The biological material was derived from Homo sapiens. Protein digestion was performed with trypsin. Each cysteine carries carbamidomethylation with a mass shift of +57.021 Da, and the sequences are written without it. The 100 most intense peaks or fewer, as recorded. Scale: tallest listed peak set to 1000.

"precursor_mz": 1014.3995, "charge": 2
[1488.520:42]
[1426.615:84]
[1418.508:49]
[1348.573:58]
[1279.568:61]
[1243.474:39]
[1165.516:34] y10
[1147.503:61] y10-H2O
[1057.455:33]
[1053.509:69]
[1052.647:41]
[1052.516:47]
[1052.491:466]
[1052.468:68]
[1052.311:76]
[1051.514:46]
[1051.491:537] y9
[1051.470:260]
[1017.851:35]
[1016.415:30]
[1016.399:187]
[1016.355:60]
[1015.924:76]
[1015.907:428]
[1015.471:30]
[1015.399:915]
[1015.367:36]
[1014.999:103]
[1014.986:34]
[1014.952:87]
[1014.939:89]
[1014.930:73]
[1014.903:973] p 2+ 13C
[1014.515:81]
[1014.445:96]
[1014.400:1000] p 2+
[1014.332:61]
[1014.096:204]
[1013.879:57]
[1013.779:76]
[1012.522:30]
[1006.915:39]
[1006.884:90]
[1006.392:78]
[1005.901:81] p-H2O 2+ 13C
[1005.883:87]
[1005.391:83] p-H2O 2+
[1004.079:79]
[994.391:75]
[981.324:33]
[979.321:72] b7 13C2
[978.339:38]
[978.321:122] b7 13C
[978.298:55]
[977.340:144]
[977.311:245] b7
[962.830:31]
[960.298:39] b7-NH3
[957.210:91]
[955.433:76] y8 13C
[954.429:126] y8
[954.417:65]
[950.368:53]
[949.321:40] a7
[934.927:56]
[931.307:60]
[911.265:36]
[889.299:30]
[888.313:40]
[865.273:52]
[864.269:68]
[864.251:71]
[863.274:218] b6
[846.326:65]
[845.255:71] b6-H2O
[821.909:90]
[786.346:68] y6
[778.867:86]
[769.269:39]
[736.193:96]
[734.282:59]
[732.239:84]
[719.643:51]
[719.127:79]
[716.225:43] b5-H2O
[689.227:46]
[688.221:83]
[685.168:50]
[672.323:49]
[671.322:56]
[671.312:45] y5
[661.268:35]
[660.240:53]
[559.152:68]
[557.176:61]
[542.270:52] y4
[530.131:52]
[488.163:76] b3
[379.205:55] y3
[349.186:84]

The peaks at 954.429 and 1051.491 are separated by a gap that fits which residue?
The residue matching the gap of 97.062 is proline (P), residue mass 97.053.

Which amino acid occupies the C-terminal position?
Arginine, i.e. R.

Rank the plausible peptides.
  MLY(+79.97)DMENPPADEYFGR, confident

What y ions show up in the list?
y3, y4, y5, y6, y8, y9 and y10.

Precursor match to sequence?
The calculated m/z is 1014.3994, so the error is +0.1 ppm.

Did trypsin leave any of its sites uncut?
No site was missed.